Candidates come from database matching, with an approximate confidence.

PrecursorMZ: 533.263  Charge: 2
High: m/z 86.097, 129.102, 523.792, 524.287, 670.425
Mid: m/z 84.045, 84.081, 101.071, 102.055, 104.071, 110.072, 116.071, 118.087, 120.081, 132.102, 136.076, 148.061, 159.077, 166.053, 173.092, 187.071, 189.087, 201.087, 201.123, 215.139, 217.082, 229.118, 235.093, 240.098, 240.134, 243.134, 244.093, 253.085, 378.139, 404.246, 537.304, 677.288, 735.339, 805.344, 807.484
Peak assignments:
118.087 → y1 +V
537.304 → y4 +YKQ
187.071 → b2 +GE
229.118 → y2-NH3
159.077 → a2
84.045 → imm. E-H2O
84.081 → imm. K-NH3
101.071 → imm. Q
102.055 → imm. E
136.076 → imm. Y
Proposed sequence: GENEVYKQV
Match confidence: fairly confident, 90%
Molecular formula: C46H72N12O17
Calculated monoisotopic mass: 1064.5138 Da
Backbone bonds with an ion: 3 of 8
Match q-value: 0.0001
Source protein: Diacylglycerol O-acyltransferase 2 (DGAT2, Q96PD7)
Location: 280-288
Species: Homo sapiens
Precursor neutral mass: 1064.511 Da
Stretches of unproven order: G1-E2, N3-V5, Y6-Q8

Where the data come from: This one is from Homo sapiens. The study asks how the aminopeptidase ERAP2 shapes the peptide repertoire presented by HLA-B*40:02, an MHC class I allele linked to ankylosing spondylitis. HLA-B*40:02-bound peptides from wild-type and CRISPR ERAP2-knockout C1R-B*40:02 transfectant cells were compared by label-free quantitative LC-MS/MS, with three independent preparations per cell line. Experimental condition: strain: HMy2.C1R transfected with HLA-B*40:02; material: B lymphoblastoid cells; extract: HLA class I-bound peptides (W6/32 immunoaffinity, acid elution). Which protease was used? None; the peptides were measured undigested. Which instrument and fragmentation? Q Exactive and HCD.